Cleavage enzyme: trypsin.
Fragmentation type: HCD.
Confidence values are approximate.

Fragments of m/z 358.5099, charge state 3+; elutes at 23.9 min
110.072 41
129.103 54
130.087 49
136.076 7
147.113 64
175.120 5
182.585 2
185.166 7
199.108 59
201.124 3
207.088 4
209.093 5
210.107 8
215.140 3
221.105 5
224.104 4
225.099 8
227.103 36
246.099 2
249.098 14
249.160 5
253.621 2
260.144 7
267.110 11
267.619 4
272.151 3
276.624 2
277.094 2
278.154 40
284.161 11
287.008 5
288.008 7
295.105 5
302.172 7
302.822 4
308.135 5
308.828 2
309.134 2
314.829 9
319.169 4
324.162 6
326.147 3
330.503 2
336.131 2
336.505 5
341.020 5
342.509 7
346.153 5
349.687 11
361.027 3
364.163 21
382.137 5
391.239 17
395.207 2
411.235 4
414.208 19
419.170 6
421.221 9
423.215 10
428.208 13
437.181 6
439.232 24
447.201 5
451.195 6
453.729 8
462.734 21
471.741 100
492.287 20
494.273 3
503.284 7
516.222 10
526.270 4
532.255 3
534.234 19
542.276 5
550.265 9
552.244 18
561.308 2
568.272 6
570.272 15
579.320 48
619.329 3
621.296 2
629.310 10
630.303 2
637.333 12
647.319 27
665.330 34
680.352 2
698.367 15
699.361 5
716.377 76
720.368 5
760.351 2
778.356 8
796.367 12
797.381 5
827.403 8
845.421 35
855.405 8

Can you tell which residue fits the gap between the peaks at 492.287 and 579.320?
Subtraction gives 87.033, which matches the residue mass of serine (S) (87.032).

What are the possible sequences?
MPEHSTLMK (near certain, 99%)

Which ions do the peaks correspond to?
- y1, 147.113
- y2, 278.154
- y3, 391.239
- y4, 492.287
- y5, 579.320
- y6, 716.377
- y7, 845.421
- y7^2+, 423.215
- y8^2+, 471.741
- y8^3+, 314.829
- b7, 796.367
- y1-H2O, 129.103
- y1-NH3, 130.087
- y2-H2O, 260.144
- y5-H2O, 561.308
- y6-H2O, 698.367
- y6-H2O^2+, 349.687
- y7-H2O, 827.403
- y7-H2O^2+, 414.208
- y8-H2O^2+, 462.734
- b7-H2O, 778.356
- internal-PE-CO, 199.108
- internal-HS-H2O, 207.088
- internal-PE-H2O, 209.093
- internal-TL, 215.140
- internal-HS, 225.099
- internal-PE, 227.103
- internal-EH-H2O, 249.098
- internal-EH, 267.110
- internal-STL-H2O, 284.161
- internal-STL, 302.172
- internal-HST-H2O, 308.135
- internal-HST, 326.147
- internal-PEH-H2O, 346.153
- internal-PEH, 364.163
- internal-HSTL, 439.232
- internal-PEHS, 451.195
- internal-PEHST, 552.244
- internal-PEHSTL, 665.330
- imm. H, 110.072